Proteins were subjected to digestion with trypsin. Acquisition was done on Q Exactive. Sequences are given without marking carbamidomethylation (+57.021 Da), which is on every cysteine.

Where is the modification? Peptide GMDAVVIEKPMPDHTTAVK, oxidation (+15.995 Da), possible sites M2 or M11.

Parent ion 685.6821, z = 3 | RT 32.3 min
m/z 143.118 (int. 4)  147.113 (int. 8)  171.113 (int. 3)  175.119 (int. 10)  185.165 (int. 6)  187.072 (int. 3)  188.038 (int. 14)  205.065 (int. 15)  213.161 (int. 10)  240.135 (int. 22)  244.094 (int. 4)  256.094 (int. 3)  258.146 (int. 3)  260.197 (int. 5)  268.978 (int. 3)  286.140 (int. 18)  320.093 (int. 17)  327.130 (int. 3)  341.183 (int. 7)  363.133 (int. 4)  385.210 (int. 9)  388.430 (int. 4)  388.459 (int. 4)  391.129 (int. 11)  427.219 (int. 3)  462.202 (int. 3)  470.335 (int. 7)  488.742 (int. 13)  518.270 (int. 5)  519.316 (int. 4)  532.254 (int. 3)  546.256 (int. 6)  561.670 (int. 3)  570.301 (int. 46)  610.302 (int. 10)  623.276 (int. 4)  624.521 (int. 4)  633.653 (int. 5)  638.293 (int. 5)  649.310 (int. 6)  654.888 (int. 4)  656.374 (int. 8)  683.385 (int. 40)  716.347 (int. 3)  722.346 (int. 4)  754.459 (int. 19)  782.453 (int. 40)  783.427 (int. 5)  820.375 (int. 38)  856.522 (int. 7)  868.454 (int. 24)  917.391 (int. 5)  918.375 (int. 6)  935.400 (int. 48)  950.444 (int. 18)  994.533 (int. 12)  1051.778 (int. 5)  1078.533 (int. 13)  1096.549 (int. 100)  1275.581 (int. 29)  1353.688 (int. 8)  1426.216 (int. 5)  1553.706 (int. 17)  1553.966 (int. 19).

The modification is located at M2, i.e. GM[Oxidation]DAVVIEKPMPDHTTAVK. Supporting ion data: b2 at 205.065, b3 at 320.093 and y10 at 1096.549. Fit: M2, not M11.

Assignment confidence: firm
Matched peaks: 147.11 [y1] | 205.07 [b2] | 256.09 [b3-CH4SO] | 286.14 [DAV internal] | 320.09 [b3] | 327.13 [b4-CH4SO] | 363.13 [a4] | 385.21 [DAVV internal] | 391.13 [b4] | 519.32 [y5] | 656.37 [y6] | 783.43 [y14^2+] | 868.45 [y8] | 1078.53 [y10-H2O] | 1096.55 [y10] | 1353.69 [y12]